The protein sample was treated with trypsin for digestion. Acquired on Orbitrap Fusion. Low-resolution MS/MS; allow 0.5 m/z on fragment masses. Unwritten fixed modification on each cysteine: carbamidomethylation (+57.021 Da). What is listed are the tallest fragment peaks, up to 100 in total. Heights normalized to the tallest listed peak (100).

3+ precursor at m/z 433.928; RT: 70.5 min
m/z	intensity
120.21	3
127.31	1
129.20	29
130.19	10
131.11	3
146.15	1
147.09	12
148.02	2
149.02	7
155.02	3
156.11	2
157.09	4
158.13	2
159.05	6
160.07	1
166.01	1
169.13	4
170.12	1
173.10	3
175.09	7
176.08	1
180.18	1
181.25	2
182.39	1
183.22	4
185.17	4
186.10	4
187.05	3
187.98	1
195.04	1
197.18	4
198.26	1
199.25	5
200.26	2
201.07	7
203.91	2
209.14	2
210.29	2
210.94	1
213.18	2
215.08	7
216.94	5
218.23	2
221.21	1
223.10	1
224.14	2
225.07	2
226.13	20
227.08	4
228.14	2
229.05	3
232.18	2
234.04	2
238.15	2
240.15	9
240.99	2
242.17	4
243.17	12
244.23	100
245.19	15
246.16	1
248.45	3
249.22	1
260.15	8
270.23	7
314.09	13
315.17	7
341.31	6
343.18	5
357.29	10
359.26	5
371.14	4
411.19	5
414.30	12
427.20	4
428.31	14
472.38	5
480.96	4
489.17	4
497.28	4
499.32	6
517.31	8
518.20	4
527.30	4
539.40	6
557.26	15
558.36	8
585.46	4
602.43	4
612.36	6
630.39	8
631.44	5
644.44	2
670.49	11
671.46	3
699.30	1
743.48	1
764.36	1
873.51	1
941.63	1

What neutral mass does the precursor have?
The m/z less the proton mass (1.00728), all multiplied by 3, is 1298.762 Da.

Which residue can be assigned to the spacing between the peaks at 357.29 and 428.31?
Peak-to-peak difference 71.02; matches alanine (A), residue mass 71.04.

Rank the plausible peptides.
  MKVSALLEALPK 99%

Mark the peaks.
  129.20 y1-H2O
  147.09 y1
  226.13 y2-H2O
  242.17 b2-H2O
  243.17 b2-NH3
  244.23 y2
  260.15 b2
  357.29 y3
  359.26 b3
  428.31 y4
  472.38 b9²⁺
  499.32 b5-H2O
  517.31 b5
  557.26 y5
  612.36 b6-H2O
  630.39 b6
  670.49 y6
  671.46 y6 iso1

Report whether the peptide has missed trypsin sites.
1 in total, after K2.

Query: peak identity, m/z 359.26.
What appears at m/z 359.26 is b3, namely the first 3 residues (MKV), charge 1+.

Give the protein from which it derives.
Integration host factor (mIHF, A0QWS8), residues 55 to 66.